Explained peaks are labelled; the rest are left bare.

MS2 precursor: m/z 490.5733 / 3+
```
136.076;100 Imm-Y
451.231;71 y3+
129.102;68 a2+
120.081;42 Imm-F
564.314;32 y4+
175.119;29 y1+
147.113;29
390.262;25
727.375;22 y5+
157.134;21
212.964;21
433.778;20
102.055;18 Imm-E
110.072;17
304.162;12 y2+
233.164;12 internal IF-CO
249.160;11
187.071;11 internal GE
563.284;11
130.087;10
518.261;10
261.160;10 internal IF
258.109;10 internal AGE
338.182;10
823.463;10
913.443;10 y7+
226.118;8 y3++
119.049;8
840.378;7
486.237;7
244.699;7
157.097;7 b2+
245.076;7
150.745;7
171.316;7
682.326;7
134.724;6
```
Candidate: VGSNQAGEYIFER
Confidence: firm, 99%
Modified residues: none; Chemical formula: C64H96N18O22; Monoisotopic mass: 1468.6947 Da; Precursor error: +2.3 ppm; Matched intensity: 64%; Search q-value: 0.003; Observed mass: 1468.698 Da; Specificity: one end was not made by the enzyme; Residues whose order the peaks leave open: V1-G2, S3-A6, G7-E8

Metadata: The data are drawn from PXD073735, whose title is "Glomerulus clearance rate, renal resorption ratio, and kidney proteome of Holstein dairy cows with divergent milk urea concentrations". The sample was obtained from Bos taurus. Recorded for this sample: strain: German Holstein; material: kidney cortex and medulla; medium: total mixed ration, 15% crude protein. Enzyme used for proteolysis: trypsin. Instrument = Q Exactive HF.